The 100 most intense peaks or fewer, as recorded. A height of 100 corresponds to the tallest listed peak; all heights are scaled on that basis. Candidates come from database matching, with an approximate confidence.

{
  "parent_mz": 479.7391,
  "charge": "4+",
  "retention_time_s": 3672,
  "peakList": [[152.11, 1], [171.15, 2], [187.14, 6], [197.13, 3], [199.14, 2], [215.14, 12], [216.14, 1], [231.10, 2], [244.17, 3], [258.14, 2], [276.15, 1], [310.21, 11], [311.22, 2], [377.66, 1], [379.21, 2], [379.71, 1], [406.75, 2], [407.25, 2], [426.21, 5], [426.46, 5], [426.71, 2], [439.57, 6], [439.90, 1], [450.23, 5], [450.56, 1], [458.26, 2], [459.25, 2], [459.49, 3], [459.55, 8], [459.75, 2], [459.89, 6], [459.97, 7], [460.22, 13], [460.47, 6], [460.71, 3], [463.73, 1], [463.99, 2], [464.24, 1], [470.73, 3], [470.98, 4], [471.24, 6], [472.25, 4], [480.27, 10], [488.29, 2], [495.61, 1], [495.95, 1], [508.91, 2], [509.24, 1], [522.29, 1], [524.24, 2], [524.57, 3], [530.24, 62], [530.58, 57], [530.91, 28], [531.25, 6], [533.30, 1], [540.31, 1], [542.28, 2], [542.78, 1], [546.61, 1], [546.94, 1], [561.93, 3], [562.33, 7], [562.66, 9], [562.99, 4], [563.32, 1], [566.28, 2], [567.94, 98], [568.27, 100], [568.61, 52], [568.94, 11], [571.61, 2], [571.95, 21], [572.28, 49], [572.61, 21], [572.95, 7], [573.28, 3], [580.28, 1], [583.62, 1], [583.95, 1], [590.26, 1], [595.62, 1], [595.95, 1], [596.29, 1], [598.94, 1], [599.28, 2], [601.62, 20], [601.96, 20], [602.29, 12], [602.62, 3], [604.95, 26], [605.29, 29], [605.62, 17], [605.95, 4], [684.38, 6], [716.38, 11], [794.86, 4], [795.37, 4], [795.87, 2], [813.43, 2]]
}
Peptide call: LTLPDTC[+57.0215]RSDHM[+15.9949]VVQK
Match confidence: fairly confident, 90%
Explained intensity: 61% | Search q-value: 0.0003 | From protein: AP-3 complex subunit beta-2 (Ap3b2, Q9JME5) | Location: 999-1014 | Taxon: Mus musculus | Observed mass: 1914.927 Da
Assignments: 171.15 internal VV-CO | 187.14 a(2) | 197.13 b(2)-H2O | 199.14 internal VV | 215.14 b(2) | 216.14 b(2) M+1 | 258.14 y(2)-NH3 | 310.21 b(3)-H2O | 311.22 b(3)-H2O M+1 | 379.21 y(6)(2+) | 379.71 y(6)(2+) M+1 | 426.21 y(14)(4+) | 426.46 y(14)(4+) M+1 | 426.71 y(14)(4+) M+2 | 459.55 y(11)(3+) | 459.89 y(11)(3+) M+1 | 470.73 b(8)-NH3(2+) | 522.29 b(5)-H2O | 530.24 y(13)(3+) | 530.58 y(13)(3+) M+1 | 530.91 y(13)(3+) M+2 | 531.25 y(13)(3+) M+3 | 567.94 y(14)(3+) | 568.27 y(14)(3+) M+1 | 568.61 y(14)(3+) M+2 | 568.94 y(14)(3+) M+3 | 601.62 y(15)(3+) | 601.96 y(15)(3+) M+1 | 602.29 y(15)(3+) M+2 | 602.62 y(15)(3+) M+3 | 794.86 y(13)(2+) | 795.37 y(13)(2+) M+1 | 795.87 y(13)(2+) M+2

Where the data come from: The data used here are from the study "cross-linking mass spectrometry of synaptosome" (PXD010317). Species: Mus musculus. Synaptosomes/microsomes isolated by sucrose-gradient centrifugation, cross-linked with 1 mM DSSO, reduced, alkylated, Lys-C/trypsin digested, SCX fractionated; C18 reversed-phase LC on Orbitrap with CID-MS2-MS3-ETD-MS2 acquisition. Sample conditions: run type: fraction series; strain: C57BL/6; material: hippocampus; extract: synaptosome fraction; treatment: DSSO cross-linking; fraction: SCX fraction 17. Cleavage enzyme: trypsin. The measurements used LTQ Orbitrap Elite as the mass spectrometer and CID for fragmentation.